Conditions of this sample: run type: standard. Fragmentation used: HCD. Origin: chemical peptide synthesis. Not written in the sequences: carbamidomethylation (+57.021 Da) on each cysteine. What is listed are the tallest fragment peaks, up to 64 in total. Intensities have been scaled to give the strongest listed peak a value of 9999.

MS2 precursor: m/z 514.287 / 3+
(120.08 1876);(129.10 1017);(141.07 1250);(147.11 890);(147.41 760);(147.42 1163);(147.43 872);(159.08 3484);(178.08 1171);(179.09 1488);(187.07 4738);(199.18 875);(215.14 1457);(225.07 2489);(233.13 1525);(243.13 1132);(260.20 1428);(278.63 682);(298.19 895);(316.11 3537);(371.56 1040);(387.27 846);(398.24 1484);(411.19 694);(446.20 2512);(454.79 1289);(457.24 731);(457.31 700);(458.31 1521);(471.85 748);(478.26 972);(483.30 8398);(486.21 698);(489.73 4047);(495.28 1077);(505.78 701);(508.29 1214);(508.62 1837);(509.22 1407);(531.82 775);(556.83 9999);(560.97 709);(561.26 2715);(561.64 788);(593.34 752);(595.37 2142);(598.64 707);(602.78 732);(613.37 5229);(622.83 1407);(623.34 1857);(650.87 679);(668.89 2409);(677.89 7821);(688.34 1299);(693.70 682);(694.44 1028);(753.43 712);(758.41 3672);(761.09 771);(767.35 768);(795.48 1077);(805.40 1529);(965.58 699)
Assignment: GEELFGLTVHAVLR
How sure: 99%
Formula: C70H113N19O20 | Theoretical neutral mass: 1539.8409 Da | Precursor neutral mass: 1539.839 Da | Residues the ladder does not order: V12-R14
Peaks accounted for:
556.83	y10 2+
483.30	y9 2+
677.89	y12 2+
613.37	y11 2+
187.07	b2
316.11	b3
159.08	a2
668.89	y12-H2O 2+
595.37	y5
120.08	imm(F)
508.62	prec-H2O 3+ M+1
458.31	y4
398.24	y7 2+
215.14	LT internal
454.79	y8 2+
508.29	prec-H2O 3+
243.13	EL internal
495.28	y13 3+
795.48	y7
694.44	y6
298.19	y5 2+
387.27	y3
965.58	y9
411.19	b4-H2O